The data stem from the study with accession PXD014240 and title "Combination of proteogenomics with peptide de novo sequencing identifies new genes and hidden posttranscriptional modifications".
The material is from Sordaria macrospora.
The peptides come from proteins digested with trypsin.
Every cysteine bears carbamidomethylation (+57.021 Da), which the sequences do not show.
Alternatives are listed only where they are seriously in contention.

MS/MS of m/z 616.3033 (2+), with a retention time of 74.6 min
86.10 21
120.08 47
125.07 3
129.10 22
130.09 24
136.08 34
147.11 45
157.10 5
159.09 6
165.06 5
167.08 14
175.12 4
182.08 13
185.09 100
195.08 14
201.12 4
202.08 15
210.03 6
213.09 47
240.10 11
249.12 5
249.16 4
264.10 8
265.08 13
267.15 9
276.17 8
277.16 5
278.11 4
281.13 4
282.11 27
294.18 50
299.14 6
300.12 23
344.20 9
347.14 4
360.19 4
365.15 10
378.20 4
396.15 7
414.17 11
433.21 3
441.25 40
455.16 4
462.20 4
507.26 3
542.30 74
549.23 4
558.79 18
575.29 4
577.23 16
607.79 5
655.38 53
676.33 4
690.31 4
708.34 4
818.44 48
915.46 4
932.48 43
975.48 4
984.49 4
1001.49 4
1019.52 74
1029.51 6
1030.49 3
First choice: DPSNYLTFFK
Match probability: 99%
Mods: none; Formula: C59H82N12O17; Mass error: -0.0 ppm; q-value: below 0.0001; Protein: Tetratricopeptide repeat and J domain-containing co-chaperone DNJ1 (SMACR_08314, A0A8S8ZQ28); Protein positions: 60-69; Protein's organism: Sordaria macrospora; Measured neutral mass: 1230.592 Da; Order taken from the database: none
Peak annotations:
185.09 → a2
542.30 → y4
1019.52 → y8
655.38 → y5
294.18 → y2
818.44 → y6
120.08 → imm. F
213.09 → b2
147.11 → y1
932.48 → y7
441.25 → y3
136.08 → imm. Y
282.11 → b3-H2O
130.09 → y1-NH3
300.12 → b3
129.10 → y1-H2O
86.10 → imm. L/I
558.79 → y9^2
577.23 → b5
202.08 → SN internal
195.08 → b2-H2O
414.17 → b4
365.15 → SNY internal
276.17 → y2-H2O
396.15 → b4-H2O
299.14 → PSN internal
249.12 → TF internal
607.79 → p-NH3^2
277.16 → y2-NH3
378.20 → YLT internal
347.14 → SNY-H2O internal
278.11 → NY internal
676.33 → PSNYLT internal
462.20 → PSNY internal
690.31 → b6
549.23 → a5
360.19 → YLT-H2O internal
915.46 → y7-NH3
281.13 → PSN-H2O internal